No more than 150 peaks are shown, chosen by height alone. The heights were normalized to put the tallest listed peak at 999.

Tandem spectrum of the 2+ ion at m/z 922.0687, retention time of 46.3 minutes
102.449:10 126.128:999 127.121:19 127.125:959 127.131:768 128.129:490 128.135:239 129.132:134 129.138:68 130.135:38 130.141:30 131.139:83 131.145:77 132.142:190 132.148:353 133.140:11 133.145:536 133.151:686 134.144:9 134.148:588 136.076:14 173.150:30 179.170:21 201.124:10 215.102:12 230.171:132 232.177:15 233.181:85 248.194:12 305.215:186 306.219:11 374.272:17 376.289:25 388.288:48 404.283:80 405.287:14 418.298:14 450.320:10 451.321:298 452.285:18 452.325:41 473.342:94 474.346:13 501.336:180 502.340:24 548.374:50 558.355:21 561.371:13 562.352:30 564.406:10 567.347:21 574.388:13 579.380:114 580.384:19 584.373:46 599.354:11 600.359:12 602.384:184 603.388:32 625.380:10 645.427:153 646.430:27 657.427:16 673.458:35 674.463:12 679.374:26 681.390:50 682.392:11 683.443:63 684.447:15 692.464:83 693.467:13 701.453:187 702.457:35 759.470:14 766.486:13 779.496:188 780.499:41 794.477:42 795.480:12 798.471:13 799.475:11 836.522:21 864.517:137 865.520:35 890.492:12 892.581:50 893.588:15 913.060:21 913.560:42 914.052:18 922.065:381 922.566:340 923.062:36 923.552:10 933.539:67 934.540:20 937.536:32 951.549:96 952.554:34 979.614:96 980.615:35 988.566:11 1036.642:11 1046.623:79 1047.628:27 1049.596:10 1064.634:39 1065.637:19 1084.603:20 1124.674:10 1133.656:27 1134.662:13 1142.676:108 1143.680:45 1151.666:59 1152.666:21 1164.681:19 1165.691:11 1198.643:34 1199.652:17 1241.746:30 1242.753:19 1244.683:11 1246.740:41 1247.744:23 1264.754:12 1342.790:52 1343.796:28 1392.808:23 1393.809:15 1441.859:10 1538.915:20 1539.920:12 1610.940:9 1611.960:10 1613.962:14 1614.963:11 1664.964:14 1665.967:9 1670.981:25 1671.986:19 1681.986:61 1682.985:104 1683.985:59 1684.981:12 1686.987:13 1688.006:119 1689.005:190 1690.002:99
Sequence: (tmtpro)-PVTVYSISLQK(tmtpro), probability 99%
Precursor mass error: +6.3 ppm
Species: Homo sapiens
Observed mass: 1842.123 Da
Assignments:
126.128  reporter
127.121  reporter
127.125  reporter
127.131  reporter
128.129  reporter
128.135  reporter
129.132  reporter
129.138  reporter
130.135  reporter
130.141  reporter
131.139  reporter
131.145  reporter
132.142  reporter
132.148  reporter
133.140  reporter
133.145  reporter
133.151  reporter
134.144  reporter
134.148  reporter
136.076  imm(Y)
201.124  VT internal
305.215  tag ion
306.219  tag ion isotope
374.272  a1+
451.321  y1+
452.325  y1+ isotope
473.342  a2+
474.346  a2+ isotope
501.336  b2+
502.340  b2+ isotope
561.371  y2-H2O+
562.352  y2-NH3+
574.388  a3+
579.380  y2+
580.384  y2+ isotope
584.373  b3-H2O+
602.384  b3+
603.388  b3+ isotope
673.458  a4+
674.463  a4+ isotope
683.443  b4-H2O+
684.447  b4-H2O+ isotope
692.464  y3+
693.467  y3+ isotope
701.453  b4+
702.457  b4+ isotope
779.496  y4+
780.499  y4+ isotope
836.522  a5+
864.517  b5+
865.520  b5+ isotope
892.581  y5+
893.588  y5+ isotope
913.060  parent-H2O++
913.560  parent-NH3++
922.065  parent++
922.566  parent++ isotope
923.062  parent++ 2nd isotope
923.552  a6+
933.539  b6-H2O+
934.540  b6-H2O+ isotope
951.549  b6+
952.554  b6+ isotope
979.614  y6+
980.615  y6+ isotope
1036.642  a7+
1046.623  b7-H2O+
1047.628  b7-H2O+ isotope
1064.634  b7+
1065.637  b7+ isotope
1124.674  y7-H2O+
1133.656  b8-H2O+
1134.662  b8-H2O+ isotope
1142.676  y7+
1143.680  y7+ isotope
1151.666  b8+
1152.666  b8+ isotope
1241.746  y8+
1242.753  y8+ isotope
1246.740  b9-H2O+
1247.744  b9-H2O+ isotope
1264.754  b9+
1342.790  y9+
1343.796  y9+ isotope
1392.808  b10+
1393.809  b10+ isotope
1441.859  y10+

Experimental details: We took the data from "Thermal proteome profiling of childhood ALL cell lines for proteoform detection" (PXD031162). organism=Homo sapiens. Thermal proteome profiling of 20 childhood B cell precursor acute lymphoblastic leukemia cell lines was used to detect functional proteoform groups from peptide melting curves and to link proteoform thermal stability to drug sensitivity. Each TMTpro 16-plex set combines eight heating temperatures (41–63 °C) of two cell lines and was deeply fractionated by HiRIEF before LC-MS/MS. Digestion protease: trypsin. Spectra were recorded on Q Exactive HF using HCD fragmentation.